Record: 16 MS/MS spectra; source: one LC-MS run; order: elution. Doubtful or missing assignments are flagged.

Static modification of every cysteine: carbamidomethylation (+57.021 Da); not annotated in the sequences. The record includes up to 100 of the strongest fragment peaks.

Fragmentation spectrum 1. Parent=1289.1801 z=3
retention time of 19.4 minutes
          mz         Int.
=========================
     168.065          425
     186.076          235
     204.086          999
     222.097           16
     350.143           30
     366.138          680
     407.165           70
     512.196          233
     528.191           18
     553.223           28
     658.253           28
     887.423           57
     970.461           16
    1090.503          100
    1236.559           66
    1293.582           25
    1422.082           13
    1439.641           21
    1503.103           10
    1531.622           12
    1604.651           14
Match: not identified

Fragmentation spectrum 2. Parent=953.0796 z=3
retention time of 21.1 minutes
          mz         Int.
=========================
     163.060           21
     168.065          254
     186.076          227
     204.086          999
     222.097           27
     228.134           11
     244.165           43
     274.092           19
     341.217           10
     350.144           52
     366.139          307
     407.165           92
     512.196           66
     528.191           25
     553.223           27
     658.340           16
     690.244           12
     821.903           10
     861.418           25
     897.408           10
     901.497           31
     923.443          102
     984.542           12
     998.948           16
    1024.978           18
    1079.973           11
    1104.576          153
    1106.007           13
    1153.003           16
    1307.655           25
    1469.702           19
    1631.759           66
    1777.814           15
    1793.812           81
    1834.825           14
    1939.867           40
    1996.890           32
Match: LNLTTDPK plus an N-glycan near 1956 Da; its composition is open (confidence 90%)
Fragment annotation: 168.065 = HexNAc-2H2O oxonium | 186.076 = HexNAc-H2O oxonium | 204.086 = HexNAc oxonium | 228.134 = b2 | 244.165 = y2 | 341.217 = b3 | 366.139 = HexHexNAc oxonium | 512.196 = HexHexNAcFuc oxonium | 528.191 = Hex2HexNAc oxonium | 658.340 = b6 | 897.408 = Y5++ | 901.497 = Y0 | 1104.576 = Y1 | 1307.655 = Y2 | 1469.702 = Y3 | 1631.759 = Y4 | 1793.812 = Y5

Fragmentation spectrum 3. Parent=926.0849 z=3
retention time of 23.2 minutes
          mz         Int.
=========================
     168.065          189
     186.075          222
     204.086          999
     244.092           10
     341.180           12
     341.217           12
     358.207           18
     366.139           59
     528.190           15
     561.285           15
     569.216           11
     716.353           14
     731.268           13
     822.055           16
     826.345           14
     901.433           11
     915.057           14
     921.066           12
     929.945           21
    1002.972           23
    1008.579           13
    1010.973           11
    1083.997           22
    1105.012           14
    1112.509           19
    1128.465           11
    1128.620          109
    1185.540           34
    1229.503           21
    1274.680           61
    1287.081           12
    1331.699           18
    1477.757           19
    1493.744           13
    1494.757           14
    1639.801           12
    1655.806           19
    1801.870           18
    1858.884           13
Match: LLNINPN[Glycan:HexNAc6Hex3Fuc1]K (confidence 90%)
Explained intensity: 83%
Fragment annotation: 168.065 = HexNAc-2H2O oxonium | 186.075 = HexNAc-H2O oxonium | 204.086 = HexNAc oxonium | 341.180 = y3-NH3 | 341.217 = b3 | 358.207 = y3 | 366.139 = HexHexNAc oxonium | 528.190 = Hex2HexNAc oxonium | 1128.620 = Y1 | 1274.680 = Y1+Fuc | 1331.699 = Y2 | 1477.757 = Y2+Fuc | 1493.744 = Y3 | 1494.757 = Y3 isotope | 1655.806 = Y4

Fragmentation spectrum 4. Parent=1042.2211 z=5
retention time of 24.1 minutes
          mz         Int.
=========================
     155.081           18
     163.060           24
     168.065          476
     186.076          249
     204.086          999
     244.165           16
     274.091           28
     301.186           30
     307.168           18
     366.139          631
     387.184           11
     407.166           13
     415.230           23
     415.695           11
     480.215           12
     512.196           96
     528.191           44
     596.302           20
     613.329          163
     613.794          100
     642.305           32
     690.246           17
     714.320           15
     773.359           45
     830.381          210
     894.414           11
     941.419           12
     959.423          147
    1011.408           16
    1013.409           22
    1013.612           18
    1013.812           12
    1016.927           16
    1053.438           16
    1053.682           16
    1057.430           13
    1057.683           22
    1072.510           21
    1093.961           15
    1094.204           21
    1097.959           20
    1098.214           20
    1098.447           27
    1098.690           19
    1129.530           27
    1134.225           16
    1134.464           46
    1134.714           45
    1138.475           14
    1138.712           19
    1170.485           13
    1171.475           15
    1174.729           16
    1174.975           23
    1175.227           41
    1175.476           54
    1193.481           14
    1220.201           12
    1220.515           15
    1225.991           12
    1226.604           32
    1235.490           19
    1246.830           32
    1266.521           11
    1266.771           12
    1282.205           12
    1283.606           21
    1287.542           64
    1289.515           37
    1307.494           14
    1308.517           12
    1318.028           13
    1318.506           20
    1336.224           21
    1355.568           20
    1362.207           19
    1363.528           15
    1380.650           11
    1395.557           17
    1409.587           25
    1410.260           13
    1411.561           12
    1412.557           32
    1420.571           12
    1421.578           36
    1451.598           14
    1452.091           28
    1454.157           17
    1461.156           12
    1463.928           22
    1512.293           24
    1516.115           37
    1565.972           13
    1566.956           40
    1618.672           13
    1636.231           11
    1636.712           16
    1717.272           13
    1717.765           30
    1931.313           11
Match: YADAGHVCHLCHPNCTYGCTGPGLEGCPTNGPK with an N-glycan of about 1550 Da, composition not settled (confidence 90%)
Fragment annotation: 155.081 = int. GP | 168.065 = HexNAc-2H2O oxonium | 186.076 = HexNAc-H2O oxonium | 204.086 = HexNAc oxonium | 244.165 = y2 | 301.186 = y3 | 307.168 = y6++ | 366.139 = HexHexNAc oxonium | 387.184 = y7++ | 415.230 = y4 | 415.695 = y8++ | 480.215 = y9++ | 512.196 = HexHexNAcFuc oxonium | 528.191 = Hex2HexNAc oxonium | 596.302 = y6-NH3 | 613.329 = y6 | 613.794 = y12++ | 642.305 = y13++ | 714.320 = b7 | 773.359 = y7 | 830.381 = y8 | 941.419 = y9-H2O | 959.423 = y9 | 1011.408 = b9 | 1057.430 = b18++ | 1072.510 = y10 | 1129.530 = y11 | 1266.521 = b11-H2O | 1283.606 = y13 | 1287.542 = Y1+++ | 1336.224 = Y1+Fuc+++ | 1421.578 = b12

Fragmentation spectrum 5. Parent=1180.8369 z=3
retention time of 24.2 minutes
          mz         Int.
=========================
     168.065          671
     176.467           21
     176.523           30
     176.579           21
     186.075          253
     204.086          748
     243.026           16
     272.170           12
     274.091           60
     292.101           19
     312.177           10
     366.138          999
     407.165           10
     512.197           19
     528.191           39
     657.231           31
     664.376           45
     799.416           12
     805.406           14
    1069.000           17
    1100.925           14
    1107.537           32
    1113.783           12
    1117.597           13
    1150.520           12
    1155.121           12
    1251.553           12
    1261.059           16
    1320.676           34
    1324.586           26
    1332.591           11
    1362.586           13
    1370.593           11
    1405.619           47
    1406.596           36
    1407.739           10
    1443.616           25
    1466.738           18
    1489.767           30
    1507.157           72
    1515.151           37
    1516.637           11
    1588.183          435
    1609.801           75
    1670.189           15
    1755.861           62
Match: unidentified

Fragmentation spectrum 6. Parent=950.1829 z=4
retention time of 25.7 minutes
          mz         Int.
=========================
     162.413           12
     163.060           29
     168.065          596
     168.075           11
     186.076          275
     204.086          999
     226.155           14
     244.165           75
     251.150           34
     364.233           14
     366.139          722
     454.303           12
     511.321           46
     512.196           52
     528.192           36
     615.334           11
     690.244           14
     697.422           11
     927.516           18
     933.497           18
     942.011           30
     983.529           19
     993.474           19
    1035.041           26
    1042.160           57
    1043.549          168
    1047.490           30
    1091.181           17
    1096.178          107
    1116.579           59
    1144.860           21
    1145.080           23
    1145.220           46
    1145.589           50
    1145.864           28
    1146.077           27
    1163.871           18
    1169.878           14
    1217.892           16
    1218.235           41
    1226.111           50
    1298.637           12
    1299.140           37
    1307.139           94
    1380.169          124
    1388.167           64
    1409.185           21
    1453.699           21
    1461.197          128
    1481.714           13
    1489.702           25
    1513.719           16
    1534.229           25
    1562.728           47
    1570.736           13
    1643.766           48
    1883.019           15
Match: LHINHNNLTESVGPLPK, glycosylated (about 1915 Da of glycan, composition uncertain) (confidence 90%)
Fragment annotation: 168.065 = HexNAc-2H2O oxonium | 186.076 = HexNAc-H2O oxonium | 204.086 = HexNAc oxonium | 226.155 = y2-H2O | 244.165 = y2 | 251.150 = b2 | 364.233 = b3 | 366.139 = HexHexNAc oxonium | 454.303 = y4 | 511.321 = y5 | 512.196 = HexHexNAcFuc oxonium | 528.192 = Hex2HexNAc oxonium | 615.334 = b5 | 697.422 = y7 | 927.516 = y9 | 942.011 = Y0++ | 1043.549 = Y1++ | 1116.579 = Y1+Fuc++ | 1145.080 = Y2++ | 1145.589 = Y2++ isotope | 1226.111 = Y3++ | 1307.139 = Y4++ | 1388.167 = Y5++ | 1883.019 = Y0

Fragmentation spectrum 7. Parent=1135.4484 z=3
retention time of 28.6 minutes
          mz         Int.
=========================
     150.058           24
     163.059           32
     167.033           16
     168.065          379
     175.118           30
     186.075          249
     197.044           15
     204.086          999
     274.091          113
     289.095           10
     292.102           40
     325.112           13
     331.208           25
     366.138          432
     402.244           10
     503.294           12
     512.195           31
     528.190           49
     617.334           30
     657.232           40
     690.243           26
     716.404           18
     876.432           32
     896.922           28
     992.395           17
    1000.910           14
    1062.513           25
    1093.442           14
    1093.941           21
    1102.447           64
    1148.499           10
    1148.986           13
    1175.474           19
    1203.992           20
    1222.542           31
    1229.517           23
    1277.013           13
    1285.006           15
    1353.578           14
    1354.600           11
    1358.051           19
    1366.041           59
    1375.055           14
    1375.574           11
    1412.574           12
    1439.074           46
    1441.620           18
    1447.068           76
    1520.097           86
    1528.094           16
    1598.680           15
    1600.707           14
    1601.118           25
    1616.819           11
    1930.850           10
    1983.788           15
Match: QCNGTSMCWCVNTAGVR with an N-glycan of about 1404 Da, composition not settled (confidence 90%)
Fragment annotation: 168.065 = HexNAc-2H2O oxonium | 175.118 = y1 | 186.075 = HexNAc-H2O oxonium | 204.086 = HexNAc oxonium | 289.095 = b2 | 331.208 = y3 | 366.138 = HexHexNAc oxonium | 402.244 = y4 | 503.294 = y5 | 512.195 = HexHexNAcFuc oxonium | 528.190 = Hex2HexNAc oxonium | 617.334 = y6 | 716.404 = y7 | 876.432 = y8 | 1000.910 = Y0++ | 1062.513 = y9 | 1102.447 = Y1++ | 1175.474 = Y1+Fuc++ | 1203.992 = Y2++ | 1222.542 = y10 | 1277.013 = Y2+Fuc++ | 1285.006 = Y3++ | 1353.578 = y11 | 1366.041 = Y4++ | 1447.068 = Y5++ | 1598.680 = y14

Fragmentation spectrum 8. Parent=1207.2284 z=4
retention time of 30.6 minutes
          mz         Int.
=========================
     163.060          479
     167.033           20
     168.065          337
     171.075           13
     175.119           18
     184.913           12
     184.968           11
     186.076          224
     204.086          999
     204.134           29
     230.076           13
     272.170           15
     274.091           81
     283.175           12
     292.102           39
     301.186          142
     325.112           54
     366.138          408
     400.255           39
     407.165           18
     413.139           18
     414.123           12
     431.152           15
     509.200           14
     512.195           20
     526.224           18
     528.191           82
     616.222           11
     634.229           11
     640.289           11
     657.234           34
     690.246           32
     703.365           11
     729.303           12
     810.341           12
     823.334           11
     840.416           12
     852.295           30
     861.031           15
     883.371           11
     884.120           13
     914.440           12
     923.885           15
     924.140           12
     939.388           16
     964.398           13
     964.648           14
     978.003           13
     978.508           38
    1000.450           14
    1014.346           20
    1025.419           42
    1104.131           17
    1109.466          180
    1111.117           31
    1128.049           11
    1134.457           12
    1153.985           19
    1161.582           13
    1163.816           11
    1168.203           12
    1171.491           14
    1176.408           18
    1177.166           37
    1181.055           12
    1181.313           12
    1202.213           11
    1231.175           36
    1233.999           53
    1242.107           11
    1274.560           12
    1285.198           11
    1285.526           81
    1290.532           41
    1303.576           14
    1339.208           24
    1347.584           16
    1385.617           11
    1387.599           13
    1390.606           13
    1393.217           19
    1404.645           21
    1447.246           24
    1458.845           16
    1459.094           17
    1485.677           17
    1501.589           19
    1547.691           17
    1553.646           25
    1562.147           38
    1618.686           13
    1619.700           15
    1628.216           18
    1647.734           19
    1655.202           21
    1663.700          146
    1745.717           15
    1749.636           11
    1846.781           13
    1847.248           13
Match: DNNSIICSGLGDCVCGQCLCHTSDVPGK with an N-glycan of about 1703 Da, composition not settled (confidence 90%)
Fragment annotation: 168.065 = HexNAc-2H2O oxonium | 186.076 = HexNAc-H2O oxonium | 204.086 = HexNAc oxonium | 204.134 = y2 | 230.076 = b2 | 283.175 = y3-H2O | 301.186 = y3 | 366.138 = HexHexNAc oxonium | 400.255 = y4 | 413.139 = b4-H2O | 414.123 = b4-NH3 | 431.152 = b4 | 526.224 = b5-H2O | 528.191 = Hex2HexNAc oxonium | 640.289 = b6-NH3 | 703.365 = y7 | 840.416 = y8 | 939.388 = y16++ | 1000.450 = y9 | 1025.419 = y18++ | 1109.466 = Y1+++ | 1153.985 = y21++ | 1177.166 = Y2+++ | 1231.175 = Y3+++ | 1233.999 = y22++ | 1285.198 = Y4+++ | 1290.532 = y23++ | 1339.208 = Y5+++ | 1390.606 = y25++ | 1562.147 = Y0++ | 1618.686 = y14 | 1619.700 = y14 isotope | 1663.700 = Y1++

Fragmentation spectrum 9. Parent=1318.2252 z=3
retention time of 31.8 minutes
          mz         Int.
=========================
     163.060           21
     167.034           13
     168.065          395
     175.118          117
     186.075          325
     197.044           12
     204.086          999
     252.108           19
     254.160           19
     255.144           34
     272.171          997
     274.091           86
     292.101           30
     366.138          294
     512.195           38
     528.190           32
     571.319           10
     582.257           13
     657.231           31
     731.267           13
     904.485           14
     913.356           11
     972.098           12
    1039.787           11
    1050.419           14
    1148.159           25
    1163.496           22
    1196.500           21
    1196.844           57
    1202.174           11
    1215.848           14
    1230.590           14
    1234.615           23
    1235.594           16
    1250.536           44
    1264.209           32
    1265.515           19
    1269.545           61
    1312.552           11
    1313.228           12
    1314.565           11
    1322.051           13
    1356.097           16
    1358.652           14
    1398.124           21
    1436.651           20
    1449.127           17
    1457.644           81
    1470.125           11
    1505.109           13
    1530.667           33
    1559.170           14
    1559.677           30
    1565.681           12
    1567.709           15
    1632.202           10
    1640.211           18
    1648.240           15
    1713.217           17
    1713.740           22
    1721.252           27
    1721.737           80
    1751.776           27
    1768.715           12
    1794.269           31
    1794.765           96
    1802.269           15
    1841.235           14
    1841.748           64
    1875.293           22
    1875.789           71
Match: HNNDTQHIWESDSNEFSVIADPR with an N-glycan of about 1241 Da, composition not settled (confidence 90%)
Fragment annotation: 168.065 = HexNAc-2H2O oxonium | 175.118 = y1 | 186.075 = HexNAc-H2O oxonium | 204.086 = HexNAc oxonium | 252.108 = b2 | 254.160 = y2-H2O | 255.144 = y2-NH3 | 272.171 = y2 | 366.138 = HexHexNAc oxonium | 512.195 = HexHexNAcFuc oxonium | 528.190 = Hex2HexNAc oxonium | 571.319 = y5 | 904.485 = y8 | 972.098 = Y1+++ | 1039.787 = Y2+++ | 1234.615 = y11 | 1356.097 = Y0++ | 1436.651 = y13 | 1457.644 = Y1++ | 1530.667 = Y1+Fuc++ | 1559.170 = Y2++ | 1559.677 = Y2++ isotope | 1565.681 = y14 | 1632.202 = Y2+Fuc++ | 1640.211 = Y3++ | 1721.252 = Y4++ | 1751.776 = y15 | 1802.269 = Y5++

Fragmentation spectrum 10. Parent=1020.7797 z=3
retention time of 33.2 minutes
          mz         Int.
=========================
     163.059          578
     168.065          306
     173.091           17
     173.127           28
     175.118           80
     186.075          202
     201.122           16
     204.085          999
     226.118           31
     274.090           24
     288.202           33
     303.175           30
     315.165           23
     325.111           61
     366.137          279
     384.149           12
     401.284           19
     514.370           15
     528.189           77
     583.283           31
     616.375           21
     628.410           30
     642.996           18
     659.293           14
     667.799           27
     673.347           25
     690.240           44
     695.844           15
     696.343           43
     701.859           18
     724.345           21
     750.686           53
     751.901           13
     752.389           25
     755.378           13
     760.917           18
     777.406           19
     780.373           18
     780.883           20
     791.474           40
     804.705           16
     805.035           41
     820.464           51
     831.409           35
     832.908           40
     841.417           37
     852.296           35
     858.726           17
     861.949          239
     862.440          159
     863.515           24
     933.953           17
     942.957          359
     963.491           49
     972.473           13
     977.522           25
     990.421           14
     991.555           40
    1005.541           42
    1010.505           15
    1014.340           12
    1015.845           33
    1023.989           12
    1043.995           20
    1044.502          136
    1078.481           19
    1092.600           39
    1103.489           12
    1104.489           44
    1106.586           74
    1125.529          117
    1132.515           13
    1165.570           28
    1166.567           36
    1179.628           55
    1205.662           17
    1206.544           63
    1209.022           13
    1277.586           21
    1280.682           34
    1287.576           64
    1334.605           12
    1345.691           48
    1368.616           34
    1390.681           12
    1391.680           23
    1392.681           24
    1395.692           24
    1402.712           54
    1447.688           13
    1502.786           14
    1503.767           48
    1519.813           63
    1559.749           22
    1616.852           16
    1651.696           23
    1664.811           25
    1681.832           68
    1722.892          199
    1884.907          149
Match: TAN[Glycan:HexNAc2Hex6]DTSTEAYNLLLR (confidence 90%)
Explained intensity: 54%
Fragment annotation: 168.065 = HexNAc-2H2O oxonium | 173.091 = b2 | 175.118 = y1 | 186.075 = HexNAc-H2O oxonium | 204.085 = HexNAc oxonium | 288.202 = y2 | 366.137 = HexHexNAc oxonium | 384.149 = b4-H2O | 401.284 = y3 | 514.370 = y4 | 528.189 = Hex2HexNAc oxonium | 628.410 = y5 | 750.686 = Y3+++ | 755.378 = y13++ | 791.474 = y6 | 804.705 = Y4+++ | 805.035 = Y4+++ isotope | 841.417 = Y0++ | 858.726 = Y5+++ | 942.957 = Y1++ | 991.555 = y8 | 1044.502 = Y2++ | 1092.600 = y9 | 1125.529 = Y3++ | 1179.628 = y10 | 1206.544 = Y4++ | 1280.682 = y11 | 1287.576 = Y5++ | 1395.692 = y12 | 1681.832 = Y0 | 1884.907 = Y1

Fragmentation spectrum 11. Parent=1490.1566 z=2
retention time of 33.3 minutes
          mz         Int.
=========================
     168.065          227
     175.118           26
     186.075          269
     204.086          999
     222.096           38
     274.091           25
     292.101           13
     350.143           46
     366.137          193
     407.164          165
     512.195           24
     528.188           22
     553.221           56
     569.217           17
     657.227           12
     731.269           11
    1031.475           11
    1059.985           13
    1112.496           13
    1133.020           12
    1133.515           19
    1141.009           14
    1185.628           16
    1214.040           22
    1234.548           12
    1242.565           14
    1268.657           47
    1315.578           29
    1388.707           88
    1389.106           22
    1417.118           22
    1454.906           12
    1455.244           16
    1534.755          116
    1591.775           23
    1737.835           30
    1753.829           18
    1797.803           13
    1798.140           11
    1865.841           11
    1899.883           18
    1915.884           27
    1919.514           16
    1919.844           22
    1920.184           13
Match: not identified

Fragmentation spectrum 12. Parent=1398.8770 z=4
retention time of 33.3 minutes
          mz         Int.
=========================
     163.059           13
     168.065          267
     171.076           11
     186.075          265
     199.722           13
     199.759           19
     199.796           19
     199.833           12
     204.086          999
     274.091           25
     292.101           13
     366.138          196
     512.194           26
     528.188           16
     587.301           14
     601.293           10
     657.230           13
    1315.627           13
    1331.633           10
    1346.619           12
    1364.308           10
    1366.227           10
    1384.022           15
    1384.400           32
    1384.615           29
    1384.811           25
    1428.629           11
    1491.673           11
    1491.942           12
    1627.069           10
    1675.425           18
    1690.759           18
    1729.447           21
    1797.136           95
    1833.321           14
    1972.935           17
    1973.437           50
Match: no peptide assigned

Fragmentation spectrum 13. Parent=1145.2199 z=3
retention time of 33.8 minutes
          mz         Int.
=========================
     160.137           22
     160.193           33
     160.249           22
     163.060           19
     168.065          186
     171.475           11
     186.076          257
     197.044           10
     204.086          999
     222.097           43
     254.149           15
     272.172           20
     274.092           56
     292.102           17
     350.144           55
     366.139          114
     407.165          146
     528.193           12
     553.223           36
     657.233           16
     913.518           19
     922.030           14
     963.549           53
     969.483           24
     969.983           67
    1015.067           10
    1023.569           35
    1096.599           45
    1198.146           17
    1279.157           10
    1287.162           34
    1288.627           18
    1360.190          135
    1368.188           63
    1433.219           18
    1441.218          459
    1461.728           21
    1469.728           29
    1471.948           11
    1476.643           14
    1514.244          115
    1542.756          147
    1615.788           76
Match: no peptide assigned

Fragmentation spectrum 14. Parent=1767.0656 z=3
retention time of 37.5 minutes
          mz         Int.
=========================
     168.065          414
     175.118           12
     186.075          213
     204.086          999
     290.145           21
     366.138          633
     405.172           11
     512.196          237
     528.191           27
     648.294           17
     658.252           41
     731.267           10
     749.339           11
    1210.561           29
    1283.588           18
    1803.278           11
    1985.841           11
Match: SLGSGGSVSQLFSNFTGSVDDR plus an N-glycan near 3082 Da; its composition is open (confidence 90%)
Fragment annotation: 168.065 = HexNAc-2H2O oxonium | 175.118 = y1 | 186.075 = HexNAc-H2O oxonium | 204.086 = HexNAc oxonium | 290.145 = y2 | 366.138 = HexHexNAc oxonium | 405.172 = y3 | 512.196 = HexHexNAcFuc oxonium | 528.191 = Hex2HexNAc oxonium | 648.294 = y6 | 749.339 = y7 | 1210.561 = Y1++ | 1283.588 = Y1+Fuc++

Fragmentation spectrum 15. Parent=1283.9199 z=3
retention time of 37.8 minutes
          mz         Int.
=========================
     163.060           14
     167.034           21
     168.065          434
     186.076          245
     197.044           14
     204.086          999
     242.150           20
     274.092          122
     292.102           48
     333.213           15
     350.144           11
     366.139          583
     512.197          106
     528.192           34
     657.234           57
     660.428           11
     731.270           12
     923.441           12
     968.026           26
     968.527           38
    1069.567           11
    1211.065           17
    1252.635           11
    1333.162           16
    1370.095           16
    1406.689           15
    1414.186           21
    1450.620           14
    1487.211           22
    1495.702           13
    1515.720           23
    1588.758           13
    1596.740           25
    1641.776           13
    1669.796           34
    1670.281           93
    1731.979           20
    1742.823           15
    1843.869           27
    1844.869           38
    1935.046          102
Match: LQLSNGNMTLTLLSVK, glycosylated (about 2118 Da of glycan, composition uncertain) (confidence 90%)
Fragment annotation: 168.065 = HexNAc-2H2O oxonium | 186.076 = HexNAc-H2O oxonium | 204.086 = HexNAc oxonium | 242.150 = b2 | 333.213 = y3 | 366.139 = HexHexNAc oxonium | 512.197 = HexHexNAcFuc oxonium | 528.192 = Hex2HexNAc oxonium | 660.428 = y6 | 968.026 = Y1++ | 968.527 = Y1++ isotope | 1069.567 = Y2++ | 1731.979 = Y0 | 1935.046 = Y1

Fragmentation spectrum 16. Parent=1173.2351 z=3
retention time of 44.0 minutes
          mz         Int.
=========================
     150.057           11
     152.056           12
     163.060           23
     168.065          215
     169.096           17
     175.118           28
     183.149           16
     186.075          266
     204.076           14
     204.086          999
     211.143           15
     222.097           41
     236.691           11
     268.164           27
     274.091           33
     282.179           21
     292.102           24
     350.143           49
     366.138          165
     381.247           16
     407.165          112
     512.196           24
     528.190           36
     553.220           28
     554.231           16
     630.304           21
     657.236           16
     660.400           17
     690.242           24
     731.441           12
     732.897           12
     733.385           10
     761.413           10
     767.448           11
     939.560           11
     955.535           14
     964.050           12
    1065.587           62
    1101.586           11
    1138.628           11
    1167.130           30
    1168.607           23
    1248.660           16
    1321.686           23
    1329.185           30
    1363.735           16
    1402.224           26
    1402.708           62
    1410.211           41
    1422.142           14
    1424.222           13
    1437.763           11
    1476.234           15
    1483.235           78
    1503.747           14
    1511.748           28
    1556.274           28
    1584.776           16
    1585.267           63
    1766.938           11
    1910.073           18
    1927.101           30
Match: LPAVWSITTLNATSALLR plus an N-glycan near 1591 Da; its composition is open (confidence 90%)
Fragment annotation: 168.065 = HexNAc-2H2O oxonium | 169.096 = int. PA | 175.118 = y1 | 183.149 = a2 | 186.075 = HexNAc-H2O oxonium | 204.086 = HexNAc oxonium | 211.143 = b2 | 268.164 = int. PAV | 282.179 = b3 | 366.138 = HexHexNAc oxonium | 381.247 = b4 | 512.196 = HexHexNAcFuc oxonium | 528.190 = Hex2HexNAc oxonium | 660.400 = y6 | 731.441 = y7 | 767.448 = b7 | 964.050 = Y0++ | 1065.587 = Y1++ | 1138.628 = Y1+Fuc++ | 1167.130 = Y2++ | 1329.185 = Y4++ | 1410.211 = Y5++ | 1437.763 = b14-H2O | 1927.101 = Y0

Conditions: Digestion: trypsin. Fragmentation technique: HCD.